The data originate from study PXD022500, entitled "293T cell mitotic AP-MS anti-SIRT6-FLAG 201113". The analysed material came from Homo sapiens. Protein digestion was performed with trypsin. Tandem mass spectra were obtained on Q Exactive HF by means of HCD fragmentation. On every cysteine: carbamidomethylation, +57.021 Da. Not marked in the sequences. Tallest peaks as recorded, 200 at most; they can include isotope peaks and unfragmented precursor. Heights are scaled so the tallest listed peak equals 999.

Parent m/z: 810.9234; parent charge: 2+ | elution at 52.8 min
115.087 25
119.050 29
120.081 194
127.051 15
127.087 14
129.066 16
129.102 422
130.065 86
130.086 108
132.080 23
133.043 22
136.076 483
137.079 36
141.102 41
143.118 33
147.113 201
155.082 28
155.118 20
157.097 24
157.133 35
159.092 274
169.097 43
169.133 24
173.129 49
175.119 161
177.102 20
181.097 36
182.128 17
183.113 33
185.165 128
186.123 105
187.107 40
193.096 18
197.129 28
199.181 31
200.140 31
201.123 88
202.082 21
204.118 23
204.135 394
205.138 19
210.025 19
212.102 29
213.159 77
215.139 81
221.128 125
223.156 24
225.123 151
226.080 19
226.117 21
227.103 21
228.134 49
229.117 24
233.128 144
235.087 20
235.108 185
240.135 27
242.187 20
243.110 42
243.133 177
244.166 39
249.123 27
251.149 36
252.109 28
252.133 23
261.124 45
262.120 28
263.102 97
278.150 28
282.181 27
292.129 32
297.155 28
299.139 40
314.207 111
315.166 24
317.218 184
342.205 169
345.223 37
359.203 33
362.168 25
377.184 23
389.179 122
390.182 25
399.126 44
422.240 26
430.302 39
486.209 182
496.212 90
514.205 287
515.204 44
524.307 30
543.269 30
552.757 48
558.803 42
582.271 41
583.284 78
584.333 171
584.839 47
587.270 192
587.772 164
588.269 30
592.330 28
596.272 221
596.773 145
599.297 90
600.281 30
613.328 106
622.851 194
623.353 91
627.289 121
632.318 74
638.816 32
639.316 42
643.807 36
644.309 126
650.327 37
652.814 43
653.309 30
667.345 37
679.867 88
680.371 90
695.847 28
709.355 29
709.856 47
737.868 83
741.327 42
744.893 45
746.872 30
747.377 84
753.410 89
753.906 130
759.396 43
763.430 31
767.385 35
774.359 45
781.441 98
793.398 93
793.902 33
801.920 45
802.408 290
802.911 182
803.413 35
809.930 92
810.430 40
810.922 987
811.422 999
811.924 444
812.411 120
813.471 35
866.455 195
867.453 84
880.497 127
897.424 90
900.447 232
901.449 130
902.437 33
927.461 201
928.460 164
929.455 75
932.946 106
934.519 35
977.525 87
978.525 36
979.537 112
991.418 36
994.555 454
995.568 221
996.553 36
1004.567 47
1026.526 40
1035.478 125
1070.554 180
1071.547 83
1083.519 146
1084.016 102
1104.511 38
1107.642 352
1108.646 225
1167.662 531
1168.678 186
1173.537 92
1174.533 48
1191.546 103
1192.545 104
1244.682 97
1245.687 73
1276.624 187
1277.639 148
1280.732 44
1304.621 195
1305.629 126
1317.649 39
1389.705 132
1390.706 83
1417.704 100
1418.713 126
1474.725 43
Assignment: DFNHINVELSLLGK with a sodium ion in place of a proton (+21.982 Da); the site is not settled [90%]
Source protein: Large ribosomal subunit protein uL6 (RPL9, P32969); Species: Homo sapiens
Fragment assignments:
* 147.113 = y1
* 204.135 = y2
* 317.218 = y3
* 430.302 = y4
* 781.441 = y7
* 880.497 = y8
* 994.555 = y9
* 1107.642 = y10
* 1244.682 = y11
* 622.851 = y11++
* 679.867 = y12++
* 753.410 = y13++
* 263.102 = b2
* 514.205 = b4
* 627.289 = b5
* 741.327 = b6
* 991.418 = b8
* 496.212 = b8++
* 1104.511 = b9
* 552.757 = b9++
* 1191.546 = b10
* 596.272 = b10++
* 1304.621 = b11
* 652.814 = b11++
* 1417.704 = b12
* 709.355 = b12++
* 1474.725 = b13
* 737.868 = b13++
* 129.102 = y1-H2O
* 130.086 = y1-NH3
* 186.123 = y2-H2O
* 187.107 = y2-NH3
* 763.430 = y7-H2O
* 977.525 = y9-NH3
* 744.893 = y13-NH3++
* 1173.537 = b10-H2O
* 587.270 = b10-H2O++
* 643.807 = b11-H2O++
* 644.309 = b11-NH3++
* 235.108 = a2
* 486.209 = a4
* 599.297 = a5
* 1276.624 = a11
* 1389.705 = a12
* 801.920 = precursor-H2O++
* 802.408 = precursor-NH3++
* 810.922 = precursor++
* 173.129 = internal LS-CO
* 183.113 = internal LS-H2O
* 200.140 = internal IN-CO
* 201.123 = internal LS
* 223.156 = internal HI-CO
* 228.134 = internal IN
* 251.149 = internal HI
* 252.109 = internal NH
* 262.120 = internal FN
* 314.207 = internal LSL
* 120.081 = imm F
* 205.138 = y2 isotope
* 515.204 = b4 isotope
* 587.772 = b10-H2O++ isotope
* 588.269 = b10-H2O++ 2nd isotope
* 596.773 = b10++ isotope
* 623.353 = y11++ isotope
* 680.371 = y12++ isotope
* 709.856 = b12++ isotope
* 753.906 = y13++ isotope
* 802.911 = precursor-NH3++ isotope
* 803.413 = precursor-NH3++ 2nd isotope
* 811.422 = precursor++ isotope
* 811.924 = precursor++ 2nd isotope
* 978.525 = y9-NH3 isotope
* 1108.646 = y10 isotope
* 1174.533 = b10-H2O isotope
* 1192.545 = b10 isotope
* 1245.687 = y11 isotope
* 1305.629 = b11 isotope
* 1390.706 = a12 isotope
* 1418.713 = b12 isotope